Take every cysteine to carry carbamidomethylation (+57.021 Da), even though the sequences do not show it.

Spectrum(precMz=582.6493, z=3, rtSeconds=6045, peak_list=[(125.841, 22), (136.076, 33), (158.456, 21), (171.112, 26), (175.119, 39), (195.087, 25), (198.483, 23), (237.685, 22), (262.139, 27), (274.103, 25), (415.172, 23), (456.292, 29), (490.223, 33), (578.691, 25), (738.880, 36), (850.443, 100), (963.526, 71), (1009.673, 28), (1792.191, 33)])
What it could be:
1. IGVVGYGHLGQYLVDR, 90%
Mods: none
Explained intensity: 55%
Precursor neutral mass: 1744.926 Da
Peak identities: 136.076 = Y immonium | 171.112 = b2 | 175.119 = y1 | 195.087 = internal-GH | 415.172 = internal-GYGH | 738.880 = y13²⁺ | 850.443 = y7 | 963.526 = y8

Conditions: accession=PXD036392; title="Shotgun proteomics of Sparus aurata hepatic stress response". Species: Sparus aurata. Protein cleavage by trypsin. The data come from Q Exactive.